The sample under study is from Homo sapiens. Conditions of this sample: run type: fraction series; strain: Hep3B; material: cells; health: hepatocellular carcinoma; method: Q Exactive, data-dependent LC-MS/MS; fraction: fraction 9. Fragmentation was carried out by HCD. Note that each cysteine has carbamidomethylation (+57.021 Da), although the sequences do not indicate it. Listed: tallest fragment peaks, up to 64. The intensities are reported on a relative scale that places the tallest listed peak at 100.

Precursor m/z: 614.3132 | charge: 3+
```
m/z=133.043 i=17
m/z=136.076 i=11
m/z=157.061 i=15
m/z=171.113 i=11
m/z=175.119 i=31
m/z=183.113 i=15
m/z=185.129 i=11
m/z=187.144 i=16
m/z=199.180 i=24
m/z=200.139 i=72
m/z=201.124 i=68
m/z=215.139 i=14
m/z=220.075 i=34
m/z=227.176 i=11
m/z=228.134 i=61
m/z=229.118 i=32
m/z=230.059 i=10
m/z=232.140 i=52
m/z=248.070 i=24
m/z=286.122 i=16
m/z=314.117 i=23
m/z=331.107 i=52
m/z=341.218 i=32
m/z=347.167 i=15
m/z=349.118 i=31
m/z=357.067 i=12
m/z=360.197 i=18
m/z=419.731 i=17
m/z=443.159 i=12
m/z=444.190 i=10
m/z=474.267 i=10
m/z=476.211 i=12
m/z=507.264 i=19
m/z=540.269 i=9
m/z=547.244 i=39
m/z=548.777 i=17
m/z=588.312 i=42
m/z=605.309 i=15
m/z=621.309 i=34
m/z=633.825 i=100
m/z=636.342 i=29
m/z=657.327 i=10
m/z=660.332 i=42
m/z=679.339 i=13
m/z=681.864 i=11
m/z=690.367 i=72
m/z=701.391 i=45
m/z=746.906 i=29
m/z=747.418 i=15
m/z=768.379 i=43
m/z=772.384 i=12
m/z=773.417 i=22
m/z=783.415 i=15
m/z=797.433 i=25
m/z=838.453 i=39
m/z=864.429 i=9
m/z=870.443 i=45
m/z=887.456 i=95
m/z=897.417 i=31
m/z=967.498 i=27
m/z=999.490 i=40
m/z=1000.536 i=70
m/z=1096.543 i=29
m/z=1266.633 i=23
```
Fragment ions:
y11++: 633.825
y12++: 690.367
b3-H2O: 331.107
y6: 701.391
y5: 588.312
y7: 838.453
a2: 220.075
y1: 175.119
b3: 349.118
y9: 1096.543
y13++: 746.906
y8: 967.498
y14++: 797.433
b2: 248.070
y11: 1266.633
a1: 133.043
y9++: 548.777
y7++: 419.731
y10++: 605.309
y12-NH3++: 681.864
b4-H2O: 444.190
y4: 474.267
b2-H2O: 230.059
y9-NH3++: 540.269
Top hit: CSTLLGLEEHLNALDR
Probability correct: 99%
Mods: only the fixed ones
Molecular formula: C77H129N23O27S
Matched intensity: 39%
Backbone bonds with an ion: 12 of 15